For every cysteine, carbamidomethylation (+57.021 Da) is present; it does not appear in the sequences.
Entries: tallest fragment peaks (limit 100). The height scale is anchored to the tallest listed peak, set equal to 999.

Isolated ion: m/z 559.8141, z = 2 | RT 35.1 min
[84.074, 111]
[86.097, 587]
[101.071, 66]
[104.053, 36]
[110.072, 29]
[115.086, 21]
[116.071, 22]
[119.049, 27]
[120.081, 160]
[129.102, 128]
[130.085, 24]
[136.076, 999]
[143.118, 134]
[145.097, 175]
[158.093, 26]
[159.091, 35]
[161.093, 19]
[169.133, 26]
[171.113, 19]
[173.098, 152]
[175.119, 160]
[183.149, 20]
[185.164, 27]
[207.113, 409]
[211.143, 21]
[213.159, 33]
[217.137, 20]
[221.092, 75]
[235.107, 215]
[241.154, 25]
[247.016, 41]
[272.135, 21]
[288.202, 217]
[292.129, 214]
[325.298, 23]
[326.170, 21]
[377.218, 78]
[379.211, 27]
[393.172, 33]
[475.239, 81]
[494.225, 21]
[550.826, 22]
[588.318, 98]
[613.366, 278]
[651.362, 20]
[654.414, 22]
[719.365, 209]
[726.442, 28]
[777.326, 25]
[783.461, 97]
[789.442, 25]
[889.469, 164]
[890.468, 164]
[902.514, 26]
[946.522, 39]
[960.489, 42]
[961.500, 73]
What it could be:
1. TAYGLPIDLR: 0.65
2. TAYGLPIDIR: 0.30
Interpreted peaks for the first candidate: 136.076 = imm(Y), 86.097 = imm(L/I), 207.113 = int(AY-CO), 613.366 = y5, 288.202 = y2, 235.107 = int(AY), 145.097 = a2, 175.119 = y1, 143.118 = int(GL-CO), 783.461 = y7, 221.092 = int(YG), 946.522 = y8, 393.172 = b4, 726.442 = y6, 158.093 = y1-NH3, 211.143 = int(LP), 183.149 = int(LP-CO), 171.113 = int(GL)

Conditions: The sample was prepared from Musa AAB Group. Proteolytic enzyme: trypsin. Acquisition was done on Q Exactive.